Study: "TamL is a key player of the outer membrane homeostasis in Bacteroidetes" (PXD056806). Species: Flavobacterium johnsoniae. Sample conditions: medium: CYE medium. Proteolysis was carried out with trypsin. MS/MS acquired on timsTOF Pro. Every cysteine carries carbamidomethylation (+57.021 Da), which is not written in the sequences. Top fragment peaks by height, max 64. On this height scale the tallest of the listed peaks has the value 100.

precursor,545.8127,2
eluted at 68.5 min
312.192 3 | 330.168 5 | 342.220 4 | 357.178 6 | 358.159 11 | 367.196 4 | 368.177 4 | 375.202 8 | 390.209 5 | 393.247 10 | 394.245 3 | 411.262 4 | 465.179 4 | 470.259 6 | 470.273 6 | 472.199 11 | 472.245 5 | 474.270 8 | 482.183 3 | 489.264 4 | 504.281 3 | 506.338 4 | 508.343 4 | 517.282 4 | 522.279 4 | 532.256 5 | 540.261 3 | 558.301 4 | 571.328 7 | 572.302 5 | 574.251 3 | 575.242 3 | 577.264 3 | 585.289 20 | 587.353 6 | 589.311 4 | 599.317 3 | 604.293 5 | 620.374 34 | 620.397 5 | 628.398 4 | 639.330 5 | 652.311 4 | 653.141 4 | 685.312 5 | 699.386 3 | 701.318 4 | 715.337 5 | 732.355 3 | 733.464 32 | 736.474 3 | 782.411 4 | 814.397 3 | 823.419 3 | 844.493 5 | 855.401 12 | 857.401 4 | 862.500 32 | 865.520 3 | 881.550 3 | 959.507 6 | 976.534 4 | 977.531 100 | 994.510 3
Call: IDEINLFVK
How sure: firm, 99%
Theoretical neutral mass: 1089.6070 Da
Error: +3.5 ppm
Matched intensity: 61%
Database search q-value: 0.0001
Protein's organism: Flavobacterium johnsoniae
Observed mass: 1089.611 Da
Identified fragments:
312.192 3 [?] | 330.168 5 [a3] | 342.220 4 [?] | 357.178 6 [internal-EIN] | 358.159 11 [b3] | 367.196 4 [?] | 368.177 4 [?] | 375.202 8 [internal-NLF] | 390.209 5 [?] | 393.247 10 [y3] | 394.245 3 [?] | 411.262 4 [?] | 465.179 4 [?] | 470.259 6 [internal-EINL] | 470.273 6 [?] | 472.199 11 [internal-DEIN] | 472.245 5 [?] | 474.270 8 [internal-NLFV] | 482.183 3 [?] | 489.264 4 [y8 2+] | 504.281 3 [?] | 506.338 4 [y4] | 508.343 4 [?] | 517.282 4 [?] | 522.279 4 [?] | 532.256 5 [?] | 540.261 3 [?] | 558.301 4 [?] | 571.328 7 [?] | 572.302 5 [?] | 574.251 3 [?] | 575.242 3 [?] | 577.264 3 [?] | 585.289 20 [b5] | 587.353 6 [?] | 589.311 4 [?] | 599.317 3 [?] | 604.293 5 [?] | 620.374 34 [y5] | 620.397 5 [?] | 628.398 4 [?] | 639.330 5 [?] | 652.311 4 [?] | 653.141 4 [?] | 685.312 5 [?] | 699.386 3 [?] | 701.318 4 [?] | 715.337 5 [?] | 732.355 3 [?] | 733.464 32 [y6] | 736.474 3 [?] | 782.411 4 [?] | 814.397 3 [?] | 823.419 3 [?] | 844.493 5 [y7-H2O] | 855.401 12 [?] | 857.401 4 [?] | 862.500 32 [y7] | 865.520 3 [?] | 881.550 3 [?] | 959.507 6 [y8-H2O] | 976.534 4 [?] | 977.531 100 [y8] | 994.510 3 [?]